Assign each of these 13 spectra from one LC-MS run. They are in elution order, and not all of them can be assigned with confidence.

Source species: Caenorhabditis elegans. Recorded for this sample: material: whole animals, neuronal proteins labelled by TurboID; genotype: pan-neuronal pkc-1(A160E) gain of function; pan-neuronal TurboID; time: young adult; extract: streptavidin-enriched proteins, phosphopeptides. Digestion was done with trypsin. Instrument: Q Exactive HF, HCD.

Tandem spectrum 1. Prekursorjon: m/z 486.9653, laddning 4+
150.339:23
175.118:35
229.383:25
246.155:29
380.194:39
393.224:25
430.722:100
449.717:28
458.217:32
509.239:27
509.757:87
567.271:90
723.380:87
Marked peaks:
y_1 +R	175.118
y_2 +A	246.155
y_3 +F	393.224
y_6 +SDK	723.380
y_7++ +H	430.722
y_9++ +SA	509.757
y_10++ +D	567.271
Top candidate: QAS(+79.97)KESTDSAHSDKFAR
Assignment confidence: possible
Could also be: QASKES(+79.97)TDSAHSDKFAR (unlikely); QASKEST(+79.97)DSAHSDKFAR (unlikely)

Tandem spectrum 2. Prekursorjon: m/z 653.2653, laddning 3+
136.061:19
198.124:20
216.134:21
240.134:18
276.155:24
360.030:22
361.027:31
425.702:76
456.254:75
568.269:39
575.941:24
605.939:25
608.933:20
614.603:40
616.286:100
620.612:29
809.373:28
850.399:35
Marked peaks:
y_4	456.254
y_5 +C(+57.02)	616.286
y_7 +PH	850.399
y_7++	425.702
y_10++ +PTS	568.269
b_2 +KS	216.134
b_2-H2O	198.124
p-H3PO4+++	620.612
Top candidate: KSSAS(+79.97)TT(+79.97)PTSPHC(+57.02)PSPR
Assignment confidence: unlikely
Could also be: KSS(+79.97)ASTT(+79.97)PTSPHC(+57.02)PSPR (unlikely); KS(+79.97)SASTT(+79.97)PTSPHC(+57.02)PSPR (unlikely); KSS(+79.97)AS(+79.97)TTPTSPHC(+57.02)PSPR (unlikely)

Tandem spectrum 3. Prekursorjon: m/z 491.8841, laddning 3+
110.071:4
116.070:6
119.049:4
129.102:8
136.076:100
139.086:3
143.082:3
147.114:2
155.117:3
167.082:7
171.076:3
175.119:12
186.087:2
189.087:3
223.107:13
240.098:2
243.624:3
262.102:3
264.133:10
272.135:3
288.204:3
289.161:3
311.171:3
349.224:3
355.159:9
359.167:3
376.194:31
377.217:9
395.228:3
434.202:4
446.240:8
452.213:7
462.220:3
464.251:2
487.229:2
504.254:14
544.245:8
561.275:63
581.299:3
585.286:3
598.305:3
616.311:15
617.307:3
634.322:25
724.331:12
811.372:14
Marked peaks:
y_1 +R	175.119
y_2 +N	289.161
y_3 +S	376.194
y_4 +Q	504.254
y_5 +G	561.275
y_6 +Y	724.331
y_7 +S	811.372
b_2 +ST	189.087
y_2-NH3	272.135
y_3-NH3	359.167
y_4-NH3	487.229
y_4-H2O++	243.624
y_5-NH3	544.245
b_2-H2O	171.076
b_4-H3PO4	355.159
b_5-H3PO4	452.213
internal-GQ	186.087
internal-PPLS	395.228
Y immonium	136.076
Top candidate: STS(+79.97)PPLSYGQSNR
Assignment confidence: probable
Could also be: none

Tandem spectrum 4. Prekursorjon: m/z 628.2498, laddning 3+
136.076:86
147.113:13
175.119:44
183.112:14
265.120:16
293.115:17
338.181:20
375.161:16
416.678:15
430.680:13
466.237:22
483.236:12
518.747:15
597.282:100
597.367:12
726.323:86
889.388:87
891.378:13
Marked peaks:
y_1 +R	175.119
y_2 +Y	338.181
y_3 +Q	466.237
y_4 +M	597.282
y_5 +E	726.323
y_6 +Y	889.388
internal-EY-CO	265.120
internal-EY	293.115
Y immonium	136.076
Top candidate: (+42.01)-S(+79.97)SHKESSEYEMQYR
Assignment confidence: unlikely
Could also be: (+42.01)-SSHKES(+79.97)SEYEMQYR (unlikely); (+42.01)-SS(+79.97)HKESSEYEMQYR (unlikely); (+42.01)-SSHKESS(+79.97)EYEMQYR (unlikely)

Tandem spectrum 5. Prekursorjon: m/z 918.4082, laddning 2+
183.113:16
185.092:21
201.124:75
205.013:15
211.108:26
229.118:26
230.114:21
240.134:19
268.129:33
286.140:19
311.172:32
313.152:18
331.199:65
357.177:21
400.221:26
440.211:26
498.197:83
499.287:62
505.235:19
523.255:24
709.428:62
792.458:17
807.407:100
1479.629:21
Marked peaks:
y_3 +PSK	331.199
y_4 +S(+79.97)	498.197
y_7 +PIV	807.407
y_13	1479.629
b_2 +EV	229.118
b_3 +G	286.140
b_4 +A	357.177
y_4-H3PO4	400.221
y_5-H3PO4	499.287
y_7-H3PO4	709.428
b_2-H2O	211.108
b_3-H2O	268.129
b_5-H2O	440.211
a_2	201.124
internal-PS	185.092
internal-GAT	230.114
Top candidate: EVGATTS(+79.97)TTTPIVS(+79.97)PSK
Assignment confidence: unlikely
Could also be: EVGATT(+79.97)STTTPIVS(+79.97)PSK (unlikely); EVGATTST(+79.97)TTPIVS(+79.97)PSK (unlikely); EVGAT(+79.97)TSTTTPIVS(+79.97)PSK (unlikely)

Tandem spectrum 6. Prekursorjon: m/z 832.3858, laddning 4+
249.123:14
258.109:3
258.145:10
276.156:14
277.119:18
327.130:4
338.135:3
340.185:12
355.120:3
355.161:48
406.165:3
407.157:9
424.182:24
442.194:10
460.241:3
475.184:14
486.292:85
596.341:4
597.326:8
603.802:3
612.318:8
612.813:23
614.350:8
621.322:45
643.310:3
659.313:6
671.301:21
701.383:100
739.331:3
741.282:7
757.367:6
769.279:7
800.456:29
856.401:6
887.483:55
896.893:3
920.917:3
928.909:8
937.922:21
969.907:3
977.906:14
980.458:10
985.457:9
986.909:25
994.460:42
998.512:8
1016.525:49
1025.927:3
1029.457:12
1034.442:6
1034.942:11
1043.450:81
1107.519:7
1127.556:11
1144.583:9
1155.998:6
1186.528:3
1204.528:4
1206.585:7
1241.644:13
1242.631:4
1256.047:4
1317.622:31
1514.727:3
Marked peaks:
y_2 +EK	276.156
y_4 +PI	486.292
y_5 +Q	614.350
y_6 +S	701.383
y_7 +V	800.456
y_8 +S	887.483
y_9 +E	1016.525
y_10 +Q	1144.583
y_11 +P	1241.644
y_11++	621.322
b_2 +FE	277.119
b_3 +E	406.165
b_6 +S(+79.97)PV	769.279
b_17++	986.909
b_18++ +L	1043.450
b_20++ +PQ	1155.998
y_2-H2O	258.145
y_5-H2O	596.341
y_5-NH3	597.326
y_9-H2O	998.512
y_10-NH3	1127.556
y_11-H2O++	612.318
y_11-NH3++	612.813
b_4-H3PO4	475.184
b_6-H3PO4	671.301
b_17-H3PO4++	937.922
b_17-H2O++	977.906
b_18-H3PO4++	994.460
b_18-H2O++	1034.442
b_18-NH3++	1034.942
a_2	249.123
a_6	741.282
internal-QE	258.109
internal-PIE	340.185
internal-PQE	355.161
internal-PQES	442.194
Top candidate: FEES(+79.97)PVPSEKHHDQSSALPQESVSQPIEK
Assignment confidence: confident
Could also be: none

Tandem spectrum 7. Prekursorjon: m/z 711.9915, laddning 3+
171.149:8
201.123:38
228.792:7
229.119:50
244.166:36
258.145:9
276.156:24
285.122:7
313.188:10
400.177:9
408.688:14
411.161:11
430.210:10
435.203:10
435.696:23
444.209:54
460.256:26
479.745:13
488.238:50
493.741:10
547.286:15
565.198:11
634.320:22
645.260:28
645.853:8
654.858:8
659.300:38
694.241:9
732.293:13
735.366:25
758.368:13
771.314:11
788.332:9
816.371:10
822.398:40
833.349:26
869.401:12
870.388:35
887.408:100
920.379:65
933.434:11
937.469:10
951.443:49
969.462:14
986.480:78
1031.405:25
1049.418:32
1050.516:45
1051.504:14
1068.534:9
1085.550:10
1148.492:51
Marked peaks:
y_2 +PK	244.166
y_3 +S(+79.97)	411.161
y_5 +SF	645.260
y_6 +S	732.293
y_7 +T	833.349
y_8 +S	920.379
y_9 +E	1049.418
y_10 +V	1148.492
b_2 +VE	229.119
b_7	816.371
b_7++	408.688
b_8 +A	887.408
b_8++	444.209
b_9 +V	986.480
b_9++	493.741
b_10 +V	1085.550
y_3-H3PO4	313.188
y_4-H3PO4	460.256
y_5-H3PO4	547.286
y_6-H3PO4	634.320
y_7-H3PO4	735.366
y_8-H3PO4	822.398
y_9-H3PO4	951.443
y_9-H2O	1031.405
y_10-H3PO4	1050.516
b_7-NH3++	400.177
b_8-H2O	869.401
b_8-NH3	870.388
b_8-H2O++	435.203
b_8-NH3++	435.696
b_9-NH3	969.462
b_10-NH3	1068.534
a_2	201.123
internal-EK	258.145
Top candidate: VEKTDENAVVESTSSFS(+79.97)PK
Assignment confidence: confident
Could also be: none

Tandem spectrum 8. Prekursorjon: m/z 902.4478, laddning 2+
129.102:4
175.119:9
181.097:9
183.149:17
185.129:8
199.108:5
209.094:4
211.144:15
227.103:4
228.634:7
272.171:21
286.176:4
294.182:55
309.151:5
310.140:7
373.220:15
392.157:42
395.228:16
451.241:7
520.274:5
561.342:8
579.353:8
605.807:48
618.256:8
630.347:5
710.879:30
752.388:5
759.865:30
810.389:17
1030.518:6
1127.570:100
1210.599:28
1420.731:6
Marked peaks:
y_1 +R	175.119
y_2 +P	272.171
y_3 +T	373.220
y_9++	451.241
y_10 +E	1030.518
y_11 +P	1127.570
y_14++ +PLT(+79.97)	759.865
y_15++ +T	810.389
b_2 +LA	185.129
b_3 +T	286.176
y_12-H3PO4	1210.599
y_12-H3PO4++	605.807
y_14-H3PO4++	710.879
b_6-H3PO4	579.353
internal-TP-H2O	181.097
internal-PL-CO	183.149
internal-TP	199.108
internal-PE-H2O	209.094
internal-PL	211.144
internal-PE	227.103
internal-PLT(+79.97)	392.157
internal-PLT(+79.97)PE	618.256
Top candidate: LATPLT(+79.97)PEPSSGTVTPR
Assignment confidence: confident
Could also be: none

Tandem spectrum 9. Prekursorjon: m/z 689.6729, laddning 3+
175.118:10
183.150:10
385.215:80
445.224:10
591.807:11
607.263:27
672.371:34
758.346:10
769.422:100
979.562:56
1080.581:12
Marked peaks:
y_1 +R	175.118
y_6	672.371
y_7 +P	769.422
y_7++	385.215
y_9 +PL	979.562
b_5-H3PO4	607.263
b_8-H3PO4++	445.224
Top candidate: TRS(+79.97)LS(+79.97)PGKTPLPPSEALR
Assignment confidence: possible
Could also be: T(+79.97)RSLS(+79.97)PGKTPLPPSEALR (unlikely); T(+79.97)RS(+79.97)LSPGKTPLPPSEALR (unlikely)

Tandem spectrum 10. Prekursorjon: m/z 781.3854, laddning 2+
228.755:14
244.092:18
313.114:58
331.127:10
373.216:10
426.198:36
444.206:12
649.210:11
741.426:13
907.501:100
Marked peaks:
y_3 +PTR	373.216
y_7	741.426
b_2 +DQ	244.092
b_3 +S	331.127
b_4 +L	444.206
y_9-H3PO4	907.501
b_3-H2O	313.114
b_4-H2O	426.198
Top candidate: DQSLLPS(+79.97)PTVAPTR
Assignment confidence: probable
Could also be: none

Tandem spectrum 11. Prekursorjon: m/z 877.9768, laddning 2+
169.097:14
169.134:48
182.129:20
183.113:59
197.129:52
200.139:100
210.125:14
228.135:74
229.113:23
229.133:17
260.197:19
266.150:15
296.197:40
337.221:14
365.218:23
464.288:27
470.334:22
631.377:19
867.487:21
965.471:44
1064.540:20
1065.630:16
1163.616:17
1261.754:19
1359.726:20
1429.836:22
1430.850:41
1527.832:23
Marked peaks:
y_2 +LK	260.197
y_4 +PI	470.334
y_8	965.471
y_9 +V	1064.540
y_10 +V	1163.616
y_12 +PV	1359.726
y_14 +PA	1527.832
b_2 +QV	228.135
y_8-H3PO4	867.487
y_10-H3PO4	1065.630
y_12-H3PO4	1261.754
y_12-H3PO4++	631.377
y_14-H3PO4	1429.836
b_2-H2O	210.125
a_2	200.139
internal-PA	169.097
internal-VP-CO	169.134
internal-VP	197.129
internal-PAP	266.150
internal-PVV	296.197
internal-VPAP	365.218
internal-PAPVV	464.288
Top candidate: QVPAPVVVAQES(+79.97)PILK
Assignment confidence: probable
Could also be: none

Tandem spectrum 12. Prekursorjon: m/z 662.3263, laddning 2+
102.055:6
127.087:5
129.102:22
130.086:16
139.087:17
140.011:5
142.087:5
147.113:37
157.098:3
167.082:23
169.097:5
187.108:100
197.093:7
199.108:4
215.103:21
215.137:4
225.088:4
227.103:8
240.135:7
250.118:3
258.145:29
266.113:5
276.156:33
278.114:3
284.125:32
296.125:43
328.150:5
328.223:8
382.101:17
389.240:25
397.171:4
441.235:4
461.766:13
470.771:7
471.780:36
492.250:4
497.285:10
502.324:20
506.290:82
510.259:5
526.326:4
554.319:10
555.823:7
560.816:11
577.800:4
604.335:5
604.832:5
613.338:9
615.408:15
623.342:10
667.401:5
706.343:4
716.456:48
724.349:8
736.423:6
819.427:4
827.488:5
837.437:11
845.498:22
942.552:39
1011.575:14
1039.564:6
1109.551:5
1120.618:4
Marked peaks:
y_1 +K	147.113
y_2 +E	276.156
y_3 +I	389.240
y_4 +L	502.324
y_5 +L	615.408
y_6 +T	716.456
y_7 +E	845.498
y_8 +P	942.552
y_8++	471.780
y_9 +S(+79.97)	1109.551
b_2 +DV	215.103
b_3 +S(+79.97)	382.101
y_1-H2O	129.102
y_1-NH3	130.086
y_2-H2O	258.145
y_7-H2O	827.488
y_9-H3PO4	1011.575
y_9-H3PO4++	506.290
y_10-H3PO4++	555.823
b_2-H2O	197.093
b_3-H3PO4	284.125
b_7-H3PO4	724.349
b_8-H3PO4	837.437
a_2	187.108
p-H3PO4++	613.338
internal-PE-CO	199.108
internal-PE	227.103
internal-PET	328.150
internal-TLL	328.223
internal-PETL	441.235
internal-PETLL	554.319
internal-PETLLI	667.401
E immonium	102.055
Top candidate: DVS(+79.97)PETLLIEK
Assignment confidence: confident
Could also be: none

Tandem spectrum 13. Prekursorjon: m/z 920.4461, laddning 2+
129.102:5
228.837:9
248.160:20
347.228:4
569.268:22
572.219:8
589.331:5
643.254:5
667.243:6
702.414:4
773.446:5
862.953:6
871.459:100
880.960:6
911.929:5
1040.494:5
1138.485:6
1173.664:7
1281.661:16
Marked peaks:
y_2 +TK	248.160
y_3 +V	347.228
y_5 +QN	589.331
y_6 +L	702.414
y_7 +A	773.446
b_5	667.243
b_10	1138.485
y_1-H2O	129.102
b_5-H3PO4	569.268
b_10-H3PO4	1040.494
b_12-H3PO4	1281.661
p-H3PO4++	871.459
p-NH3++	911.929
Top candidate: RS(+79.97)VEDLASEALQNVTK
Assignment confidence: probable
Could also be: none